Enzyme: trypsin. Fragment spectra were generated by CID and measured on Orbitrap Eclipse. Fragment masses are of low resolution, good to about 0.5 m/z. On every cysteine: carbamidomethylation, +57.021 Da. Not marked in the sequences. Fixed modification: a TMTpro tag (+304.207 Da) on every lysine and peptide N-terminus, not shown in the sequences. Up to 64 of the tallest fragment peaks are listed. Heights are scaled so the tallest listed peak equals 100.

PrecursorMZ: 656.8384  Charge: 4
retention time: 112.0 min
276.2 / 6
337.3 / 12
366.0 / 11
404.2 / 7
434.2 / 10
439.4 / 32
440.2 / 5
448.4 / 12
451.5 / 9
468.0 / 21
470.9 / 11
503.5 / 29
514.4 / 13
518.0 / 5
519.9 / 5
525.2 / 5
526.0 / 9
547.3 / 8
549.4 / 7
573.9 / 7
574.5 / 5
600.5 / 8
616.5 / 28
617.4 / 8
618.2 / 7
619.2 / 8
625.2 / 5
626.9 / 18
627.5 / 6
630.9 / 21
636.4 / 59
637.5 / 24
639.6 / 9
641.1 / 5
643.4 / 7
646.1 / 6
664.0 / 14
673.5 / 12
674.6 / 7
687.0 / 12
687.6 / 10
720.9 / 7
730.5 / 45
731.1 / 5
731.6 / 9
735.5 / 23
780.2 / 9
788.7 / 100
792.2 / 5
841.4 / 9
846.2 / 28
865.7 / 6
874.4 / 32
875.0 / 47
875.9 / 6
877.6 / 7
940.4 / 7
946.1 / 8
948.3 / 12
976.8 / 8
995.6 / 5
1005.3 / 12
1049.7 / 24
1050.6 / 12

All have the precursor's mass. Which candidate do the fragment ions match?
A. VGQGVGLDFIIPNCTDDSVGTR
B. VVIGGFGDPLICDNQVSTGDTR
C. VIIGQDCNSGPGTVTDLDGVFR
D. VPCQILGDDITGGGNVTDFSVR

B = VVIGGFGDPLICDNQVSTGDTR.

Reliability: 99%
Peak annotations:
y2+ 276.2
y4+ 448.4
y5+ 549.4
y6+ 636.4
y7+ 735.5
y11++ 626.9
y14++ 788.7
y15++ 846.2
y16++ 874.4
y17++ 948.3
y18++ 976.8
y19++ 1005.3
b1+ 404.2
b2+ 503.5
b3+ 616.5
b4+ 673.5
b5+ 730.5
b5++ 366.0
b6+ 877.6
b6++ 439.4
b7++ 468.0
b8+ 1049.7
b11++ 687.0
b3+ isotope 617.4
y6+ isotope 637.5
b8+ isotope 1050.6